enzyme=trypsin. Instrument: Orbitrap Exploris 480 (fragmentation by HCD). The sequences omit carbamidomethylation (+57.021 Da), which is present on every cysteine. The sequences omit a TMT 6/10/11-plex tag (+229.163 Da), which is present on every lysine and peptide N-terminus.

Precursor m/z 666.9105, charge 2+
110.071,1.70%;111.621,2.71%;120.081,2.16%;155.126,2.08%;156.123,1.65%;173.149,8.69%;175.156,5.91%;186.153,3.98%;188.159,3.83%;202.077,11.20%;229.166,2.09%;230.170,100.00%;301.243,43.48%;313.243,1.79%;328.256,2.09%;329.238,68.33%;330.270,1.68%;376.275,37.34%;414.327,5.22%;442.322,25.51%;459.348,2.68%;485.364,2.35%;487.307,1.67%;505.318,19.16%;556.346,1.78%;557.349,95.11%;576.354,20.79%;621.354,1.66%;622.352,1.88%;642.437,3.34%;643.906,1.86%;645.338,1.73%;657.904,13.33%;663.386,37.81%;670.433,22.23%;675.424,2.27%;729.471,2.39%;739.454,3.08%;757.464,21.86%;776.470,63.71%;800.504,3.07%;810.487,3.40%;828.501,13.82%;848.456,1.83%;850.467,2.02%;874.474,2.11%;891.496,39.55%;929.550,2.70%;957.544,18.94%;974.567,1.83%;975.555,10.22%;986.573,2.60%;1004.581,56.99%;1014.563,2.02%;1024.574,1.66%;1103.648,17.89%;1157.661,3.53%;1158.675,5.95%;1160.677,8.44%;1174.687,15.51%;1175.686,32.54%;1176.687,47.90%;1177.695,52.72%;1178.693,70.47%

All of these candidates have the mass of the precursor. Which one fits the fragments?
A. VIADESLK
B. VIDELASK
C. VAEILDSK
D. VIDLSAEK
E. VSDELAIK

Option D.

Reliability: 99%
What each peak is:
whole tag: 230.170
b3: 557.349
b1: 329.238
y5: 776.470
y7: 1004.581
a1: 301.243
y6: 891.496
y4: 663.386
y1: 376.275
b2: 442.322
b4: 670.433
b5: 757.464
y3: 576.354
y2: 505.318
b7: 957.544
b6: 828.501
prec-H2O++: 657.904
a2: 414.327
b6-H2O: 810.487
a4: 642.437
b5-H2O: 739.454
a6: 800.504
a7: 929.550
y7-H2O: 986.573
a5: 729.471
y6-NH3: 874.474
y2-H2O: 487.307